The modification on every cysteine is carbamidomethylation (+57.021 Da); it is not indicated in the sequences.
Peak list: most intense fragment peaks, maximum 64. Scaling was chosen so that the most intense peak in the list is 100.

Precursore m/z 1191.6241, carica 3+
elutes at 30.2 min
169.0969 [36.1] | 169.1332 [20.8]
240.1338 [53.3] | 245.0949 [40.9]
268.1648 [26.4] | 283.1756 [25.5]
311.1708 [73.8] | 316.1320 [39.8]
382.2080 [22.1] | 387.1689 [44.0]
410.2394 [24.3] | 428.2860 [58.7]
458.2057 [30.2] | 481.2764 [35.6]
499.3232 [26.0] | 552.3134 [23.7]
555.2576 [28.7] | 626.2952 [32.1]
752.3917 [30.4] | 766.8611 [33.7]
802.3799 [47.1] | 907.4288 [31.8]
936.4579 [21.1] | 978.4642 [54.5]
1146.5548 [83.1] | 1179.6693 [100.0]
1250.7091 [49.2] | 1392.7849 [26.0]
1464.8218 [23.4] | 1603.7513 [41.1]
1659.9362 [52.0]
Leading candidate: TPAAQQFYAPAPM[+15.9949]AAAPAAAPVAAAAPVAEAAAAAPALK, probability 0.90
Modifications: oxidation on M13; Chemical formula: C162H254N42O47S; Precursor mass error: +0.2 ppm; Measured neutral mass: 3571.850 Da; Order not shown by the fragments: T1-Y8, P10-A11, P12-A16, P17-A20, P21-A23, P27-A34, P36-K39
Fragment ions: int(PA) at 169.0969; int(PAA) at 240.1338; int(PM[+15.9949]) at 245.0949; int(APV) at 268.1648; int(AAAP) at 311.1708; int(APM[+15.9949]) at 316.1320; int(APM[+15.9949]A) at 387.1689; int(PVAAA) at 410.2394; y4 at 428.2860; int(PM[+15.9949]AAA) at 458.2057; int(PVAAAA) at 481.2764; y5 at 499.3232; int(PAPM[+15.9949]AA) at 555.2576; b8 at 907.4288; b9 at 978.4642; b11 at 1146.5548; y13 at 1179.6693; y14 at 1250.7091; y16 at 1392.7849; b16 at 1603.7513; y19 at 1659.9362

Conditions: Metaproteomic analysis of biological traces recovered from historical garments to identify proteins from humans, microbes and other organisms. Thirteen textile samples were analysed. The sample: material: biological traces on historical clothing; extract: SDS-PAGE single band, trypsin digest. Protease: trypsin. Analysis was carried out on Orbitrap Astral.